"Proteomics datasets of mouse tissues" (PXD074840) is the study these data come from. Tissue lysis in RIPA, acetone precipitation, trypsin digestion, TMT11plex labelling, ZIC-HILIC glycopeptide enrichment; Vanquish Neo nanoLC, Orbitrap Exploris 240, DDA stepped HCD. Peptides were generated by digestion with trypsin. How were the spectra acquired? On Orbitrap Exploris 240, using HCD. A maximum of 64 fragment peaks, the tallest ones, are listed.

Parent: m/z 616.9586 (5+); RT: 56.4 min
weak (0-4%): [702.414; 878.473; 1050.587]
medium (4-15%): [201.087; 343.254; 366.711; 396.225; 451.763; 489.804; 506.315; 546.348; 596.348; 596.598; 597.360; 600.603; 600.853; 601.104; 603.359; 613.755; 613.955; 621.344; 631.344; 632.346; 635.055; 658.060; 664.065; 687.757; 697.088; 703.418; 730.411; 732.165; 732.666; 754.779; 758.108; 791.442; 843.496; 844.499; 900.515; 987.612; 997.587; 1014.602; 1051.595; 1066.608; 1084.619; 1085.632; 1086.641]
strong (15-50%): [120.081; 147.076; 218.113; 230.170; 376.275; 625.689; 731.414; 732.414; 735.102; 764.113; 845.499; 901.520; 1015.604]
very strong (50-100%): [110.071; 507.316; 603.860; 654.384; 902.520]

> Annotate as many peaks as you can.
{"110.071": "imm H", "120.081": "imm F", "230.170": "cleaved tag", "343.254": "b1+", "376.275": "y1+", "396.225": "y4++", "489.804": "b4++", "506.315": "b2+", "507.316": "y2+", "546.348": "b5++", "597.360": "b9+++", "603.860": "b6++", "621.344": "b3+", "625.689": "y12+++", "635.055": "b10+++", "654.384": "y3+", "664.065": "b11+++", "697.088": "b12+++", "735.102": "b13+++", "764.113": "b14+++", "791.442": "y4+", "878.473": "y5+"}

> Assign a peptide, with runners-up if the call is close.
(tmt)-LYDK(tmt)IDPEK(tmt)LSVNSHFMK(tmt) (99%)
Probable co-eluting peptide: (tmt)-LAC(cam)GVIGIAQ (2+), giving y1+ 147.076, y2+ 218.113, b4+ 631.344, b5+ 730.411, b6+ 843.496, b7+ 900.515